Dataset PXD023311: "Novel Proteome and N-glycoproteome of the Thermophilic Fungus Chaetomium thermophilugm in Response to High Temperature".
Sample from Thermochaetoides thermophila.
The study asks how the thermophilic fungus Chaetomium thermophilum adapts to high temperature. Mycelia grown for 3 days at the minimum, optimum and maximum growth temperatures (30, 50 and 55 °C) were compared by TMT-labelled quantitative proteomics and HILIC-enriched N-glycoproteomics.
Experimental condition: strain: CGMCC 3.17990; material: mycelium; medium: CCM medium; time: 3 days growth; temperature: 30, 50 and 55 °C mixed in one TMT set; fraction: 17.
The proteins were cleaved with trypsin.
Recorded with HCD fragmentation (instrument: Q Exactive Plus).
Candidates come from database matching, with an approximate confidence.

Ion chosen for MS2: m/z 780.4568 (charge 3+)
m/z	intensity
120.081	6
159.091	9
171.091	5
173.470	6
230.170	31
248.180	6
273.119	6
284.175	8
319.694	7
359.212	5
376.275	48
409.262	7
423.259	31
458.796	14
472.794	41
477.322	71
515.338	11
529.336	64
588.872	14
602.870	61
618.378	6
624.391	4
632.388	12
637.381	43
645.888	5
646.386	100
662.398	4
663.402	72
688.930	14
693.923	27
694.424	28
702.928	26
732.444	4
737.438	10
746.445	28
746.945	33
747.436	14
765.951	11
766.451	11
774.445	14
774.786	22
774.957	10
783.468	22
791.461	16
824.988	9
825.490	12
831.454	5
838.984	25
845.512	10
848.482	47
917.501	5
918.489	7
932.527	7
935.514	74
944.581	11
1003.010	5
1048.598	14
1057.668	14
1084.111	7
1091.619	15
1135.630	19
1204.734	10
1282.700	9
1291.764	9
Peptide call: [TMT6plex]-EK[TMT6plex]EVLFSISGQWTK[TMT6plex], 99%
Molecular formula: C100[13C]12H178N21[15N]3O29; Theoretical neutral mass: 2338.3505 Da; Precursor error: -0.8 ppm; Precursor neutral mass: 2338.349 Da
Fragment annotation: {"y1 +K[TMT6plex]": 376.28, "y2 +T": 477.32, "y3 +W": 663.40, "y4 +Q": 791.46, "y5 +G": 848.48, "y6 +S": 935.51, "y7 +I": 1048.60, "y8 +S": 1135.63, "y9 +F": 1282.70, "b1 +[TMT6plex]-E": 359.21, "b3 +K[TMT6plex]E": 845.51, "b3^2+": 423.26, "b4 +V": 944.58, "b4^2+": 472.79, "b5 +L": 1057.67, "b5^2+": 529.34, "b6 +F": 1204.73, "b6^2+": 602.87, "b7 +S": 1291.76, "b7^2+": 646.39, "b8^2+ +I": 702.93, "b9^2+ +S": 746.45, "b10^2+ +G": 774.96, "b11^2+ +Q": 838.98, "y5-NH3": 831.45, "y6-H2O": 917.50, "y6-NH3": 918.49, "b7-H2O^2+": 637.38, "b8-H2O^2+": 693.92, "b9-H2O^2+": 737.44, "b10-H2O^2+": 765.95, "precursor-H2O^3+": 774.45, "precursor-NH3^3+": 774.79, "int SGQ": 273.12, "imm(F)": 120.08, "imm(W)": 159.09, "intact tag": 230.17, "b8-H2O^2+ isotope": 694.42, "b9^2+ isotope": 746.95, "b10-H2O^2+ isotope": 766.45}